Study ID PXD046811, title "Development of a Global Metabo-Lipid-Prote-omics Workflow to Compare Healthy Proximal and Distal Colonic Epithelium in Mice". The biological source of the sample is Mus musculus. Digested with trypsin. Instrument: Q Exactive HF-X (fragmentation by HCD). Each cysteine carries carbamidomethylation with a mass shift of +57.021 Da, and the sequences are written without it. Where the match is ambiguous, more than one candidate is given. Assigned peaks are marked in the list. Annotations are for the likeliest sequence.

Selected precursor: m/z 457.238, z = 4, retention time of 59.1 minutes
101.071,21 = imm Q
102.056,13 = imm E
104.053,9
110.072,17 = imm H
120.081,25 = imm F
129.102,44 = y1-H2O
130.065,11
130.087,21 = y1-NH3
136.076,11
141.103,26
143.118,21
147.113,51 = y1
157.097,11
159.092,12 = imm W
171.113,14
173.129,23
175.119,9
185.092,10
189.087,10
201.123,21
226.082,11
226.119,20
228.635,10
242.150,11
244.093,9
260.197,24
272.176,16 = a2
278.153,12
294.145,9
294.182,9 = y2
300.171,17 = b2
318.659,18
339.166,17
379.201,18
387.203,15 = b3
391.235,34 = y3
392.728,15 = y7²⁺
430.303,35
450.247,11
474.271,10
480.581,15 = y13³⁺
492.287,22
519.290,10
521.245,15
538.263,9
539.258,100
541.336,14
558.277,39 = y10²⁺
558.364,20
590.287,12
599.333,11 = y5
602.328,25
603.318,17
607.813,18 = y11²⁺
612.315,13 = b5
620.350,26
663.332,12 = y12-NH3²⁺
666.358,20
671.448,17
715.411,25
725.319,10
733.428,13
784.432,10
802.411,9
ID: LWSPQVSEDGKAHPFK
Conf.: 0.99
Competing matches: nothing close
PTMs: none | Chemical formula: C84H124N22O24 | Monoisotopic mass: 1824.9159 Da | Explained intensity: 35% | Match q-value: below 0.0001 | Precursor neutral mass: 1824.923 Da | Stretches of unproven order: L1-W2, P4-Q5, S7-D9, G10-K11, A12-H13
Probably co-isolated: IHSSGGPLQITMK (3+), giving y2 = 278.153; y3 = 379.201; y4 = 492.287; b6 = 539.258; y6 = 733.428